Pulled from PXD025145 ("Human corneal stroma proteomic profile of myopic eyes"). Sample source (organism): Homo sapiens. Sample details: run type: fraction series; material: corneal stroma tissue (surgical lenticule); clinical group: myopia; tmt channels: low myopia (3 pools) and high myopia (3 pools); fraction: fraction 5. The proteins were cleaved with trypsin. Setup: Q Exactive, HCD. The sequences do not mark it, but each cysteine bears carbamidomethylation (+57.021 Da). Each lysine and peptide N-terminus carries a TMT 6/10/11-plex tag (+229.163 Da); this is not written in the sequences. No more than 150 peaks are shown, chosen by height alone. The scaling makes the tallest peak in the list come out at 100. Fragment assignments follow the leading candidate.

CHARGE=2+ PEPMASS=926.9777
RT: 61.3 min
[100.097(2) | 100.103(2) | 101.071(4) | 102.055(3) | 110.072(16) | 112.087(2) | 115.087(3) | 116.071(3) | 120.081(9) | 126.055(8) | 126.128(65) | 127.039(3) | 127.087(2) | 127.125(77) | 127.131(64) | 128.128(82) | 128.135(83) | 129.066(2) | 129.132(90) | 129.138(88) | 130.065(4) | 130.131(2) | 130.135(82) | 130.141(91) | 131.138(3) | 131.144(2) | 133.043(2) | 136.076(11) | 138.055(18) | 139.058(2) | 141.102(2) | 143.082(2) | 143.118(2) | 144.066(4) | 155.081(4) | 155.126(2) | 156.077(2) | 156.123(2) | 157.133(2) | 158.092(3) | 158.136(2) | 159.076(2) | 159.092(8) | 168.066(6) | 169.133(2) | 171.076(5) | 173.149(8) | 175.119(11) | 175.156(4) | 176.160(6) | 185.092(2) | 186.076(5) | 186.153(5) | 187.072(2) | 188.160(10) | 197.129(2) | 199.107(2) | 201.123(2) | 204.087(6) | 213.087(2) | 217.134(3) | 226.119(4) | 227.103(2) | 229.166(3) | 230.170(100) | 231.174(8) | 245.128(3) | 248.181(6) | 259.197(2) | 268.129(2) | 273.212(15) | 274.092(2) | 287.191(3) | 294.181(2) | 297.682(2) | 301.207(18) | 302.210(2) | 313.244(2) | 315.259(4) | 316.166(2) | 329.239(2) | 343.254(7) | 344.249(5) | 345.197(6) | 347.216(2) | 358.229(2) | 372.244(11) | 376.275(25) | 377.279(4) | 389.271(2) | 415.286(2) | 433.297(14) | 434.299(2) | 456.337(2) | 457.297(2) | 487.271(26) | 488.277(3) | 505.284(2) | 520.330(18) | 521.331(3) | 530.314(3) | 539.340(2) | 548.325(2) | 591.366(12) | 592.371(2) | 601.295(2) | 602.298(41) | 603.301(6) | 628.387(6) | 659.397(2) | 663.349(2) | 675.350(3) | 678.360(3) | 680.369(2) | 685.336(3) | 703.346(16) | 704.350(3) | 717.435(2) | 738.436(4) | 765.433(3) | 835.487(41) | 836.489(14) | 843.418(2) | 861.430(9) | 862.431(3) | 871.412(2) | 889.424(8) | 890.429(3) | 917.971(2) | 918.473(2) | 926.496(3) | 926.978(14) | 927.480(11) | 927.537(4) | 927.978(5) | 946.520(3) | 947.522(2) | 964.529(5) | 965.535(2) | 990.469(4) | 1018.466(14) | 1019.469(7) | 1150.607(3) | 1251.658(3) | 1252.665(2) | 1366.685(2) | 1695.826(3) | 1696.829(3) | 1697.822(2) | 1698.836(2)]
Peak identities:
102.06 → immonium E
120.08 → immonium F
126.13 → reporter ion
127.13 → reporter ion
127.13 → reporter ion
128.13 → reporter ion
128.14 → reporter ion
129.13 → reporter ion
129.14 → reporter ion
130.13 → reporter ion
130.14 → reporter ion
130.14 → reporter ion
131.14 → reporter ion
131.14 → reporter ion
159.08 → internal AS
159.09 → immonium W
187.07 → internal AD
199.11 → internal EP-CO
217.13 → internal PF-CO
227.10 → internal EP
230.17 → whole tag
231.17 → whole tag iso1
245.13 → internal PF
273.21 → a1
301.21 → b1
302.21 → b1 iso1
316.17 → internal PFA
344.25 → a2
372.24 → b2
376.28 → y1
377.28 → y1 iso1
415.29 → y2-H2O
433.30 → y2
434.30 → y2 iso1
487.27 → b3
488.28 → b3 iso1
520.33 → y3
521.33 → y3 iso1
591.37 → y4
592.37 → y4 iso1
602.30 → b4
603.30 → b4 iso1
675.35 → a5
685.34 → b5-H2O
703.35 → b5
704.35 → b5 iso1
738.44 → y5
835.49 → y6
836.49 → y6 iso1
861.43 → a6
862.43 → a6 iso1
871.41 → b6-H2O
889.42 → b6
890.43 → b6 iso1
917.97 → prec-H2O^2
918.47 → prec-H2O^2 iso1
926.98 → prec^2
927.48 → prec^2 iso1
927.98 → prec^2 iso2
946.52 → y7-H2O
947.52 → y7-H2O iso1
964.53 → y7
965.54 → y7 iso1
990.47 → a7
1018.47 → b7
1019.47 → b7 iso1
1150.61 → y8
1251.66 → y9
1252.67 → y9 iso1
1366.69 → y10
Peptide: AADDTWEPFASGK (confidence 0.99)
PTMs: only the fixed ones | Elemental formula: C78[13C]8H127N17[15N]2O26 | Theoretical neutral mass: 1851.9409 Da | Matched intensity: 81% | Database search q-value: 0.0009 | Taxon: Homo sapiens